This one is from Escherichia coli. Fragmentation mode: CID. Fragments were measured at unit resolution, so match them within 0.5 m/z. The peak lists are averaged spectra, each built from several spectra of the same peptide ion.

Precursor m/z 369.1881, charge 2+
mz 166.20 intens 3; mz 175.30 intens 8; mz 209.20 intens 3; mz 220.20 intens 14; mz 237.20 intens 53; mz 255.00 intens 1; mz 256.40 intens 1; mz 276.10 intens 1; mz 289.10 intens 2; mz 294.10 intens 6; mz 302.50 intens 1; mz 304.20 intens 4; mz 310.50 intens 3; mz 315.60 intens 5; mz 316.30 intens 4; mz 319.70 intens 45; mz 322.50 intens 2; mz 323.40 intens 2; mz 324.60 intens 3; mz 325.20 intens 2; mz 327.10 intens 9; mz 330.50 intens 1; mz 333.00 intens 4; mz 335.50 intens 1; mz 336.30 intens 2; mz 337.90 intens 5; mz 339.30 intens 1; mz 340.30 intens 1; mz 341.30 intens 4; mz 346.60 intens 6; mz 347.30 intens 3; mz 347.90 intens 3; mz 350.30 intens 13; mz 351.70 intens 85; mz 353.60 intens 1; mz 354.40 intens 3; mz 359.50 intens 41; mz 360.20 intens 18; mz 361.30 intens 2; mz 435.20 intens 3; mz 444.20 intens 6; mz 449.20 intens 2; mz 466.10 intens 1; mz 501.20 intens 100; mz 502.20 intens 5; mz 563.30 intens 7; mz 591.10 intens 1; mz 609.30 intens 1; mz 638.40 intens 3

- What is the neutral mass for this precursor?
  736.362 Da, where the mass equals 2 times (m/z − 1.00728).

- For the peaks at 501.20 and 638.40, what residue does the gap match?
  A gap of 137.20 fits histidine (H), residue mass 137.06.

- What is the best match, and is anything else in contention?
  VHGGPDR [95%]

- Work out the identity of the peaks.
  501.20 y5, 237.20 b2, 319.70 y6++, 360.20 precursor-H2O++, 220.20 b2-NH3, 175.30 y1, 563.30 b6, 444.20 y4, 294.10 b3, 502.20 y5 isotope, 638.40 y6, 209.20 a2

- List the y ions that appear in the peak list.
  y1, y4, y5 and y6.

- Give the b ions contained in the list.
  b2, b3 and b6.